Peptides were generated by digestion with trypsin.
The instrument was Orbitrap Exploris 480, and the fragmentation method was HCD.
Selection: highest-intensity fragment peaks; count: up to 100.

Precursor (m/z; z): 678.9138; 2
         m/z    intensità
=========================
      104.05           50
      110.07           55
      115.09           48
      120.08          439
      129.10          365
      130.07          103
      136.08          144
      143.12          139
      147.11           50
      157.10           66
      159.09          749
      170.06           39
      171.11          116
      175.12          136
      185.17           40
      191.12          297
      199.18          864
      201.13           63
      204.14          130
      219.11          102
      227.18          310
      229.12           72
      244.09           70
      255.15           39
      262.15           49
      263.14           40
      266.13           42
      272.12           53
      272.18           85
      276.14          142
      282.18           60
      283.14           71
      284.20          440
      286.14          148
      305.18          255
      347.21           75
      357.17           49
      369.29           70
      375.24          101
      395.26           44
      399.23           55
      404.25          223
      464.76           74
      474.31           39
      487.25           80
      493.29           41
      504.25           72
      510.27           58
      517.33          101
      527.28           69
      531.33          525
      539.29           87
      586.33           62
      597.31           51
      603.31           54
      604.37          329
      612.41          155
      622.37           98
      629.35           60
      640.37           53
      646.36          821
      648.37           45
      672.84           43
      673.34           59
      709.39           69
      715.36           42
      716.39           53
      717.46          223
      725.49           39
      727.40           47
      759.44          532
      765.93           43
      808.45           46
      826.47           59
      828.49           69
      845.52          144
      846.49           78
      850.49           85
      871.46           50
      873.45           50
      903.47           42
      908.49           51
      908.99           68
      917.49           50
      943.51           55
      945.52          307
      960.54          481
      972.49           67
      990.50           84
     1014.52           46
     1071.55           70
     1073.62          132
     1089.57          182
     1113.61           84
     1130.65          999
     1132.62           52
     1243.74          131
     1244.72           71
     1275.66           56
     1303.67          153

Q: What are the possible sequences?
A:
1. ILGLDQLSIVTGK (0.99)

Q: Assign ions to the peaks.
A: y11 (1130.65), a2 (199.18), y9 (960.54), b3 (284.20), y1-H2O (129.10), y6 (604.37), b2 (227.18), y3 (305.18), y4 (404.25), y7 (717.46), internal GLD (286.14), y8 (845.52), y10 (1073.62), y12 (1243.74), y2 (204.14), y5 (517.33), y12 2+ (622.37), y8-NH3 (828.49), internal LGLD (399.23), y9-NH3 (943.51), b6 (640.37), y1 (147.11)
Likely also present: AFGVEVKGDSVWLDGVLSR (3+, m/z 678.70): y1 (175.12), b2 (219.11), y2 (262.15), b3 (276.14), y3 (375.24), y4 (474.31), b5 (504.25), y5 (531.33), y6 (646.36), y7 (759.44), b9 (903.47), y8 (945.52), b11 (1089.57), y12 (1303.67)